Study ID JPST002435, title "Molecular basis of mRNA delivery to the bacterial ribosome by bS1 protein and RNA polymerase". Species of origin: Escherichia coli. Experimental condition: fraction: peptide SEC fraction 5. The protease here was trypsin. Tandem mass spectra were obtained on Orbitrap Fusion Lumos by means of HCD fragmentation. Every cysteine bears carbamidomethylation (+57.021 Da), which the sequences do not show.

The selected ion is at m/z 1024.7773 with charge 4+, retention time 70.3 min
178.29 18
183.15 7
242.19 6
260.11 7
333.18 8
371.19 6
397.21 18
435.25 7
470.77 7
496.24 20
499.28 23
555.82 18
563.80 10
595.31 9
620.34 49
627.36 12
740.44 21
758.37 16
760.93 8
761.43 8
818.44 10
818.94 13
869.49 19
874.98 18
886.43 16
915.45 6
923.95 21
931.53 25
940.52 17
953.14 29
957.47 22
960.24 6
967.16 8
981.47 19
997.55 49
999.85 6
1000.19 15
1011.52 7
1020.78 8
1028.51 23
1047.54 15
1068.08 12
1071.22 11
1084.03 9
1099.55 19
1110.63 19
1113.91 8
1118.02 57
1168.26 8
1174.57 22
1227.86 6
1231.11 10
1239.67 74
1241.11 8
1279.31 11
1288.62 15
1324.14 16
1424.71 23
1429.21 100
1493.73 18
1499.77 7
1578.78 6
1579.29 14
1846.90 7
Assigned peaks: y3 +ADK at 333.18; y4 +Y at 496.24; y5 +V at 595.31; y6 +Y at 758.37; y7 +Q at 886.43; y8 +A at 957.47; y9 +A at 1028.51; y10 +A at 1099.55; y13 +PEV at 1424.71; y17 at 1846.90; y17(2+) at 923.95; y18(2+) +D at 981.47; y20(2+) +WS at 1118.02; y21(2+) +L at 1174.57; y22(2+) +L at 1231.11; y23(2+) +D at 1288.62; y24(2+) +A at 1324.14; y26(2+) +PL at 1429.21; y26(3+) at 953.14; y27(2+) +E at 1493.73; y29(2+) +GL at 1578.78; b6 at 627.36; b7 +I at 740.44; b8 +E at 869.49; b8(2+) at 435.25; b9 +A at 940.52; b9(2+) at 470.77; b10 +G at 997.55; b10(2+) at 499.28; b11 +L at 1110.63; b11(2+) at 555.82; b12 +E at 1239.67; b12(2+) at 620.34; b15(2+) +PLA at 760.93; b16(2+) +D at 818.44; b17(2+) +L at 874.98; b18(2+) +L at 931.53; b20(2+) +WS at 1068.08; b28(3+) at 999.85; internal-IEAG at 371.19; internal-GLEP at 397.21; b15(2+) iso1 at 761.43; b16(2+) iso1 at 818.94; b28(3+) iso1 at 1000.19; y29(2+) iso1 at 1579.29
Ranking:
  TRGQIAIEAGLEPLADLLWSDPSHTPEVAAAQYVYADK (very strong)
Modified residues: none
Molecular formula: C184H283N47O59
Calculated mass: 4095.0589 Da
Cleavages seen: 23 of 37
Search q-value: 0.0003
Source protein: Protein YhgF (yhgF, P46837)
Residues: 113-150
Protein's organism: Escherichia coli
Neutral mass: 4095.080 Da
Order not shown by the fragments: T1-A6, P13-L14, W19-S20, P22-T25, P26-V28, A36-K38